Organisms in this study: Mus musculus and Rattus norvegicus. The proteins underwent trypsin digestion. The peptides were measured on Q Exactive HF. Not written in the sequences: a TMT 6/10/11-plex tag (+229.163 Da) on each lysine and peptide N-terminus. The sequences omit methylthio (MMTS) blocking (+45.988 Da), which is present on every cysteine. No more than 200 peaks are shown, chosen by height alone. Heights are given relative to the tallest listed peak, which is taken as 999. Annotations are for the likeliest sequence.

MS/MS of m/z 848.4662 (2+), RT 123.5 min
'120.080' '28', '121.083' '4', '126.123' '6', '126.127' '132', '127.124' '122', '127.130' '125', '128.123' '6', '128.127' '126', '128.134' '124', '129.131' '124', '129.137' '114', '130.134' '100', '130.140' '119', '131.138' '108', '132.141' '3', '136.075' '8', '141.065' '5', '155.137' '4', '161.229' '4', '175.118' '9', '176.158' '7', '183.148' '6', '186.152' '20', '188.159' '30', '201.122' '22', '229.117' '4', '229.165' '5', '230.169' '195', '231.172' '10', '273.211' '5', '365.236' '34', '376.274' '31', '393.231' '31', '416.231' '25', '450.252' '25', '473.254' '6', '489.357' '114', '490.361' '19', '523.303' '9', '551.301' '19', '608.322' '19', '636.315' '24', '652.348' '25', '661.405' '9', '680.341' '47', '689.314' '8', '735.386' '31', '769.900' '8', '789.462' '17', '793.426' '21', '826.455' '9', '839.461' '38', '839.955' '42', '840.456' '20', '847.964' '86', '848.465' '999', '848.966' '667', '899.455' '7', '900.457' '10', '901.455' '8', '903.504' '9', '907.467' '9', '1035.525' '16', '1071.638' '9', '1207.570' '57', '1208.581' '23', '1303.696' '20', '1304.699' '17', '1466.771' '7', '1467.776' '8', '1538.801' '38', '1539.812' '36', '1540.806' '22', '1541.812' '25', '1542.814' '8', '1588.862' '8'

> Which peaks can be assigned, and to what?
y1 376.27 | y2 489.36 | y4 661.41 | y5 789.46 | y6 903.50 | y10 1303.70 | y10++ 652.35 | b1 393.23 | b2 450.25 | b3 551.30 | b4 680.34 | b5 793.43 | b6 907.47 | b7 1035.53 | b9 1207.57 | a1 365.24 | a3 523.30 | p-H2O++ 839.46 | p++ 848.47 | int(DL-CO) 201.12 | int(DL) 229.12 | imm Y 136.08 | cleaved tag 230.17 | reporter 126.12 | reporter 126.13 | reporter 127.12 | reporter 127.13 | reporter 128.12 | reporter 128.13 | reporter 128.13 | reporter 129.13 | reporter 129.14 | reporter 130.13 | reporter 130.14 | reporter 131.14 | reporter iso1 132.14 | cleaved tag iso1 231.17 | y2 iso1 490.36 | p++ iso1 848.97 | b9 iso1 1208.58 | y10 iso1 1304.70

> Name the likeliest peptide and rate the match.
YGTELNQGDLK
Assignment confidence: 99%
Runners-up: n/a

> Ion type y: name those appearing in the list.
y1, y2, y4, y5, y6 and y10.